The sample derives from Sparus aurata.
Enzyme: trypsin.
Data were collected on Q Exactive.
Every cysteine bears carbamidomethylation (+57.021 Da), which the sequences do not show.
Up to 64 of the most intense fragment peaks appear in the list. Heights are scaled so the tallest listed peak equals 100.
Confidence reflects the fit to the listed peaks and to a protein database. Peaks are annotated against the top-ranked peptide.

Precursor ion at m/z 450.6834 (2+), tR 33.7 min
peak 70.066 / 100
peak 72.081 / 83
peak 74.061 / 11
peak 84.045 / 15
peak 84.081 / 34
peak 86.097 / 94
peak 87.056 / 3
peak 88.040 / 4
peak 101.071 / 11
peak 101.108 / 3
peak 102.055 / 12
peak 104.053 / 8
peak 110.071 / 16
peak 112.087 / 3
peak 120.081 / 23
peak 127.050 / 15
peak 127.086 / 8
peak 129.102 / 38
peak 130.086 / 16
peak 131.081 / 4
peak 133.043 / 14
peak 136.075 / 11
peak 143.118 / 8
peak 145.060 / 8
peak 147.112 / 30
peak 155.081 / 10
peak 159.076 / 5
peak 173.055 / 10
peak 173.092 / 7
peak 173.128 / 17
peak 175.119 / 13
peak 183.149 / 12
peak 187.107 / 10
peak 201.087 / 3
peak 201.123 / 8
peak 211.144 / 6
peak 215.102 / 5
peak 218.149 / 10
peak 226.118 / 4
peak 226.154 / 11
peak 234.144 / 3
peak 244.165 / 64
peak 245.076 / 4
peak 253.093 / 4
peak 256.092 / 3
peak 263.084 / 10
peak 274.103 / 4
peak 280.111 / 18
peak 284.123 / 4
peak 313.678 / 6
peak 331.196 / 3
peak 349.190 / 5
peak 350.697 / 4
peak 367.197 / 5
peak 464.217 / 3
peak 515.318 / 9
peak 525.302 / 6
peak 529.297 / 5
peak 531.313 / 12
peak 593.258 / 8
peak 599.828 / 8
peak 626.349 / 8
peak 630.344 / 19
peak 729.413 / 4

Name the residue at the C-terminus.
That is lysine (K).

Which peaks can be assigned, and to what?
84.045 -> Imm-E-18, 84.081 -> Imm-K-17, 88.040 -> Imm-D, 101.108 -> Imm-K, 102.055 -> Imm-E, 104.053 -> Imm-M, 120.081 -> Imm-F, 129.102 -> y1-18, 130.086 -> y1-17, 133.043 -> a1, 147.112 -> y1, 201.123 -> y2-17, 218.149 -> y2, 280.111 -> a2, 349.190 -> y3, 464.217 -> y4, 593.258 -> y5

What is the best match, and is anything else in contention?
CFEDMAK (prob. 0.99)